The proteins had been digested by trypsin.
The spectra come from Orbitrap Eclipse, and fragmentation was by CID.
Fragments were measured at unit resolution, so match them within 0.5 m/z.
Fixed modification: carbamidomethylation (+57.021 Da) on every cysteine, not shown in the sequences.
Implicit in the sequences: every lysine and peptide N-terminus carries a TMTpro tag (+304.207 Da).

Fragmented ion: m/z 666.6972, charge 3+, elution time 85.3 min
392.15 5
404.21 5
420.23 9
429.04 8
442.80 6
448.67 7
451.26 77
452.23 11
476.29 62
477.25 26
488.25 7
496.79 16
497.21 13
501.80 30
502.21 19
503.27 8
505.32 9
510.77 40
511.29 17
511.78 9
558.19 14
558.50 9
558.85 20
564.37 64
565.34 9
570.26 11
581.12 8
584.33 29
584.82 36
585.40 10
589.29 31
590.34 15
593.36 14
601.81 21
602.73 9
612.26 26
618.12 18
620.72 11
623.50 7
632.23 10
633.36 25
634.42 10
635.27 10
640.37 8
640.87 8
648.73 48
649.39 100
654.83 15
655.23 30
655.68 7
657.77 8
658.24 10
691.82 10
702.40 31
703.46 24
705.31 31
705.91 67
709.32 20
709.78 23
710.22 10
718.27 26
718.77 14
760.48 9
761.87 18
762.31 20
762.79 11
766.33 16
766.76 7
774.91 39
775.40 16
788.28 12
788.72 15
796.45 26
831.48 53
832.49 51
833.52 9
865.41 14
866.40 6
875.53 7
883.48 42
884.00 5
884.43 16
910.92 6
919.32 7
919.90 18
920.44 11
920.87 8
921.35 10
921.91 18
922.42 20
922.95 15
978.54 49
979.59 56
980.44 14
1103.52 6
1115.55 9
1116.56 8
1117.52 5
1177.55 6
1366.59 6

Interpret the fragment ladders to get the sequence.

The precursor ion at m/z 666.6972 carries charge 3+, so its neutral mass is 1997.070 Da.

y ions, from the C-terminus, starting at water plus a proton (19.018):
y? 476.29: +457.27 = residues not identified by this step
y? 589.29: +113.00 = L/I
y? 702.40: +113.11 = L/I
y? 831.48: +129.08 = E
y? 978.54: +147.06 = F
y? 1115.55: +137.01 = H
From the last y ion to the whole peptide (MH+): 882.53 = residues not identified by this step

The b ions, taken from the N-terminus, build up from a proton (1.007):
b1 392.15: +391.14 = S with the terminal +304.21
b2 505.32: +113.17 = L/I
b3 633.36: +128.04 = Q
b4 796.45: +163.09 = Y
b5 883.48: +87.03 = S

Together the steps give SLQYSHFELL(457.27 Da), with each open stretch written as its mass. Read L as L or I.

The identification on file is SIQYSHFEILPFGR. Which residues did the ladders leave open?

The gap of 457.27 is PFGR, calculated 457.244.
Calculated mass 1997.070 Da; observed 1997.070 Da.

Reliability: near certain, 99%
Assignments: b1 at 392.15, y4 at 476.29, y4 M+1 at 477.25, b2-NH3 at 488.25, b2 at 505.32, b6^2 at 510.77, y9^2 at 558.50, b7^2 at 584.33, y5 at 589.29, y5 M+1 at 590.34, y10^2 at 601.81, b3 at 633.36, b3 M+1 at 634.42, b8^2 at 648.73, y6 at 702.40, b9^2 at 705.31, b10^2 at 761.87, b4 at 796.45, y7 at 831.48, b5 at 883.48, b12^2 at 884.00, y8 at 978.54, y9 at 1115.55